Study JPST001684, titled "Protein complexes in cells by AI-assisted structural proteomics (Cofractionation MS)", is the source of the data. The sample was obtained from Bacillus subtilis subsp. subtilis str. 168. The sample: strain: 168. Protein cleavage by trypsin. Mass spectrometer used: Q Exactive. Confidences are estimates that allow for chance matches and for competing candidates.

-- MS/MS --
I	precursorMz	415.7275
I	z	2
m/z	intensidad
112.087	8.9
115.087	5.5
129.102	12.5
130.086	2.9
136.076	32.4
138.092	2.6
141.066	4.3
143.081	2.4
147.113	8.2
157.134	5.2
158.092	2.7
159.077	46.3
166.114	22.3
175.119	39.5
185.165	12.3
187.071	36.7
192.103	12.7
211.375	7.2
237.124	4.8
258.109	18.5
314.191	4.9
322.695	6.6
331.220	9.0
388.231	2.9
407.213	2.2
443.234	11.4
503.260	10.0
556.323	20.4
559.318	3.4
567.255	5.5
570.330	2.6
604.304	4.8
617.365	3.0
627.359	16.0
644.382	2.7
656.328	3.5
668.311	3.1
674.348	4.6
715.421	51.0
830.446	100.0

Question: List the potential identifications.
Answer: DAALERR
Match confidence: confident
Close rivals: none in contention

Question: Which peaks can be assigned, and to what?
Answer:
m/z 112.087: R-NH3 immonium
m/z 115.087: AA-CO internal
m/z 143.081: AA internal
m/z 158.092: y1-NH3
m/z 159.077: a2
m/z 175.119: y1
m/z 187.071: b2
m/z 258.109: b3
m/z 314.191: y2-NH3
m/z 322.695: y5^2
m/z 331.220: y2
m/z 407.213: precursor-NH3^2
m/z 443.234: y3-NH3
m/z 556.323: y4-NH3
m/z 627.359: y5-NH3
m/z 644.382: y5
m/z 656.328: b6
m/z 715.421: y6
m/z 830.446: precursor

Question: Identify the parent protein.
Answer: ATP-dependent Clp protease ATP-binding subunit ClpE (clpE, O31673), residues 237 to 243 (shared; other genes: 1).

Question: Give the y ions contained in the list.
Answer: y1, y2, y5 and y6.

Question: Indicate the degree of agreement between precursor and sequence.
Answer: Against the calculated m/z of 415.7276, the error is -0.2 ppm.